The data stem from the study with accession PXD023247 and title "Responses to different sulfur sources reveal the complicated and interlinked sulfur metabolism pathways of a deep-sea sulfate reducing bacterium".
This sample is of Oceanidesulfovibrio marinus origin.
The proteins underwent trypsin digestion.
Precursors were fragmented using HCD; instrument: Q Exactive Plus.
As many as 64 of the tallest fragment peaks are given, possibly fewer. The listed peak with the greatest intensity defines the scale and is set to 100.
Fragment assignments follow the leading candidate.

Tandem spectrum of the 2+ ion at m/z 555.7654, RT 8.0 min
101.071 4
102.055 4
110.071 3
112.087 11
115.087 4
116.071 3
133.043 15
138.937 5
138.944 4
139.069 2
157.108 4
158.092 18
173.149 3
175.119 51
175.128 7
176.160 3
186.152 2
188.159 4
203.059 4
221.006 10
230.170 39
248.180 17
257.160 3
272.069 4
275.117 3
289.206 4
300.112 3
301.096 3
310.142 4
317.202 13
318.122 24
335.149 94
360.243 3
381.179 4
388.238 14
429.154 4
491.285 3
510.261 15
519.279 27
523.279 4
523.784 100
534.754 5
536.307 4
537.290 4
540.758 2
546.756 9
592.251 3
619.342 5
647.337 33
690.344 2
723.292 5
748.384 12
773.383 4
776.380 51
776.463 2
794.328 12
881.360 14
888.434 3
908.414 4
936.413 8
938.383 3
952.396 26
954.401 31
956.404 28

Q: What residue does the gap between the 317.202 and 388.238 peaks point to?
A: Between the peaks lies a gap of 71.036, matching alanine (A), for which the residue mass is 71.037.

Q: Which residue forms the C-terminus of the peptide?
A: Arginine, R.

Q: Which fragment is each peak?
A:
| m/z | ion |
|---|---|
| 175.12 | y_1 +R |
| 335.15 | y_2 +C[Carbamidomethyl] |
| 592.25 | y_4 +QE |
| 723.29 | y_5 +M |
| 794.33 | y_6 +A |
| 317.20 | b_1 +[TMT6plex]-S |
| 388.24 | b_2 +A |
| 519.28 | b_3 +M |
| 647.34 | b_4 +Q |
| 776.38 | b_5 +E |
| 936.41 | b_6 +C[Carbamidomethyl] |
| 157.11 | y_1-H2O |
| 158.09 | y_1-NH3 |
| 318.12 | y_2-NH3 |
| 289.21 | a_1 |
| 360.24 | a_2 |
| 491.29 | a_3 |
| 619.34 | a_4 |
| 748.38 | a_5 |
| 908.41 | a_6 |
| 546.76 | prec-H2O^2+ |
| 101.07 | immonium Q |
| 102.06 | immonium E |
| 112.09 | immonium R-NH3 |
| 133.04 | immonium C(cam) |
| 230.17 | intact tag |

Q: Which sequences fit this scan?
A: [TMT6plex]-SAMQEC[Carbamidomethyl]R, probability 99%

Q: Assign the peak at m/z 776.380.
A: That's b_5 at m/z 776.380, in other words the first 5 residues (SAMQE), charge 1+.

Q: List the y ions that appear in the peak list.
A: y1, y2, y4, y5 and y6.

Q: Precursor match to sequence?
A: The calculated value is m/z 555.7653, and the resulting error is +0.2 ppm.